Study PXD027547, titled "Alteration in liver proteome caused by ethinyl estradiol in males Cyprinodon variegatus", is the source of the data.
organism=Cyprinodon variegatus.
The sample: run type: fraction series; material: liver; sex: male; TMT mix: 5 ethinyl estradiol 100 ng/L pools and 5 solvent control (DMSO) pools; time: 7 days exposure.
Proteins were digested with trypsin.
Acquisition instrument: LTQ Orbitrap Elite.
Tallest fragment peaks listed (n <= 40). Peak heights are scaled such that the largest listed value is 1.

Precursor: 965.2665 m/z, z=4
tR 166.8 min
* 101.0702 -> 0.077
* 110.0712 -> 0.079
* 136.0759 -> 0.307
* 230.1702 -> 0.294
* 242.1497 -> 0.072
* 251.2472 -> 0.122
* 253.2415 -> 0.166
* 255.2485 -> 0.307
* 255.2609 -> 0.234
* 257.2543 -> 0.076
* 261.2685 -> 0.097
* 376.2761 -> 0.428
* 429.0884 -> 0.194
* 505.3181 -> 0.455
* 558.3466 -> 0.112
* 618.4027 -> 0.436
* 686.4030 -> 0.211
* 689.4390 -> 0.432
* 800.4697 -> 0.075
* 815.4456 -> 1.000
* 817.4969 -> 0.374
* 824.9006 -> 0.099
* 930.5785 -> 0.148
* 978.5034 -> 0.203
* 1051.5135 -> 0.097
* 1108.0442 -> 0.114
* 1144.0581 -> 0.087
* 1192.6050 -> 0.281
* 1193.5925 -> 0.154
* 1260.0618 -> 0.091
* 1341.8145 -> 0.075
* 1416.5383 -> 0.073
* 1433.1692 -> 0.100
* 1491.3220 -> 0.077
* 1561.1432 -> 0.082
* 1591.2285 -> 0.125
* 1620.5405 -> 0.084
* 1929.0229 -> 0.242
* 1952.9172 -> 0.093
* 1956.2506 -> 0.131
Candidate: [+229.1629]-SQIQEYVDYNGGPGVQHIALNTSNIIQAIEK[+229.1629]
Reliability: 90%
Mods: a TMT 6/10/11-plex tag on the N-terminus and a TMT 6/10/11-plex tag on K31; Calculated mass: 3857.0365 Da; Mass error: +0.1 ppm; Cleavages seen: 13 of 30; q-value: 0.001
Fragment annotation: 101.07 Q immonium; 110.07 H immonium; 136.08 Y immonium; 230.17 intact tag; 242.15 internal QI; 376.28 y1; 505.32 y2; 558.35 b3; 618.40 y3; 686.40 b4; 689.44 y4; 800.47 y5-NH3; 815.45 b5; 817.50 y5; 930.58 y6; 978.50 b6; 1051.51 b17++; 1108.04 b18++; 1192.61 b8